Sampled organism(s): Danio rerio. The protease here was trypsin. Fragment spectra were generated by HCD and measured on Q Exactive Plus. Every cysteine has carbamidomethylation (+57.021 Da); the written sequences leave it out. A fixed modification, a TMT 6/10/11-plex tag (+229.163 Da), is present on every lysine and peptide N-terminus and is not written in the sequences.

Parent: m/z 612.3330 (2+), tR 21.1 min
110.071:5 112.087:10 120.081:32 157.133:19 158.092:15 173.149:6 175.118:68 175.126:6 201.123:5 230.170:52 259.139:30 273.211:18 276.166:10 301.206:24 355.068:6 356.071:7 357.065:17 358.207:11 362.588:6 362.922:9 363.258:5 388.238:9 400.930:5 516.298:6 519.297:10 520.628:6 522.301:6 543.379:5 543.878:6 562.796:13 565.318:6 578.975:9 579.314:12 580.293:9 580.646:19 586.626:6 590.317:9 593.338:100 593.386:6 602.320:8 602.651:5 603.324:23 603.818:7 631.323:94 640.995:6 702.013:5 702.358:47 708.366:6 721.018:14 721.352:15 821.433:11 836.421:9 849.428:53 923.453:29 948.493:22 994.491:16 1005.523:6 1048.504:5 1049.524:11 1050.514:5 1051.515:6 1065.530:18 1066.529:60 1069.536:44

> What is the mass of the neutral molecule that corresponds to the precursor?
Using (m/z − 1.00728) × 2, the mass is 1222.651 Da.

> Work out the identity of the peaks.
[(112.087, "imm. R-NH3"), (120.081, "imm. F"), (158.092, "y(1)-NH3"), (175.118, "y(1)"), (201.123, "int. VT"), (230.170, "intact tag"), (259.139, "y(2)-NH3"), (273.211, "a(1)"), (276.166, "y(2)"), (301.206, "b(1)"), (358.207, "y(3)-NH3"), (388.238, "b(2)"), (516.298, "b(3)"), (522.301, "y(4)"), (593.338, "y(5)"), (603.324, "precursor-H2O(2+)"), (603.818, "precursor-NH3(2+)"), (631.323, "b(4)"), (702.358, "b(5)"), (708.366, "y(6)"), (821.433, "a(6)"), (836.421, "y(7)"), (849.428, "b(6)"), (923.453, "y(8)"), (948.493, "b(7)")]

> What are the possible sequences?
- ASQDAFVTR (0.99)